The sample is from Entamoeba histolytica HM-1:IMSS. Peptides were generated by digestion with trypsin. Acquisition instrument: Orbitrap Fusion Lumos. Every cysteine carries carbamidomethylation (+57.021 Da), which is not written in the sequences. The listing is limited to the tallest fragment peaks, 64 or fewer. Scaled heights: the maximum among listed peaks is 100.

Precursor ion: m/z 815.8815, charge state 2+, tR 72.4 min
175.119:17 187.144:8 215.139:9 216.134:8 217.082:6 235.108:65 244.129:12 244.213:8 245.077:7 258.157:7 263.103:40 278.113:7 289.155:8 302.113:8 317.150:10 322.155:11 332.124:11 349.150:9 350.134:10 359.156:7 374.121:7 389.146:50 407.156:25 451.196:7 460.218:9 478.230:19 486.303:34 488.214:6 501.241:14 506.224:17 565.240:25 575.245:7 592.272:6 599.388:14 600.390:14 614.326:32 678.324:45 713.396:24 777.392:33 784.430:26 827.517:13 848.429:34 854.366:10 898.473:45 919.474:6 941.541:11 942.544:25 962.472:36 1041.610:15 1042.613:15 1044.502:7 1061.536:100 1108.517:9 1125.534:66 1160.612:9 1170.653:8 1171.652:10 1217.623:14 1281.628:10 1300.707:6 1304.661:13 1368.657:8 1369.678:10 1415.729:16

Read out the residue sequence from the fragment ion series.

For precursor m/z 815.8815 and charge 2+: neutral mass 1629.748 Da.

For the y series, read from the C-terminus and start from water plus a proton (19.018):
y1 175.119: +156.101 = R
y2 322.155: +147.036 = M(+15.99)
y3 451.196: +129.041 = E
y4 565.240: +114.044 = N
y5 678.324: +113.084 = L/I
y6 777.392: +99.068 = V
y7 848.429: +71.037 = A
y8 962.472: +114.043 = N
y9 1125.534: +163.062 = Y
y? 1281.628: +156.094 = a mass that would fit R, or G + V
y? 1368.657: +87.029 = S
MH+ - last y ion: 262.10 = a mass that would fit D + F, or M + M

b ladder, read from the N-terminal end, beginning with a proton (1.007):
b2 263.103: +262.096 = a mass that would fit D + F, or M + M
b3 350.134: +87.031 = S
b4 407.156: +57.022 = G
b5 506.224: +99.068 = V
b? 854.366: +348.142 = an unresolved gap

That gives <262.096>SGVYNAVLNEM(ox)R; these steps do not settle the rest. Each L may be isoleucine.

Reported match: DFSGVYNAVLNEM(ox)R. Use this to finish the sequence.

262.096 Da is DF, whose residues add up to 262.095.
Its calculated mass is 1629.746 Da, and the precursor gives 1629.748.

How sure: 0.99
Fragment annotation: 1061.536 (y9-CH4SO), 1125.534 (y9), 235.108 (a2), 389.146 (b4-H2O), 678.324 (y5), 898.473 (y8-CH4SO), 263.103 (b2), 962.472 (y8), 848.429 (y7), 777.392 (y6), 614.326 (y5-CH4SO), 784.430 (y7-CH4SO), 407.156 (b4), 565.240 (y4), 713.396 (y6-CH4SO), 478.230 (a5), 506.224 (b5), 175.119 (y1), 501.241 (y4-CH4SO), 1217.623 (y11-CH4SO), 1304.661 (y12-CH4SO), 244.129 (SGV internal), 332.124 (b3-H2O), 322.155 (y2), 1281.628 (y11), 350.134 (b3), 854.366 (b8), 1160.612 (y10-CH4SO), 349.150 (YNA internal), 1108.517 (y9-NH3), 1368.657 (y12), 451.196 (y3), 278.113 (YN internal), 258.157 (y2-CH4SO), 488.214 (b5-H2O)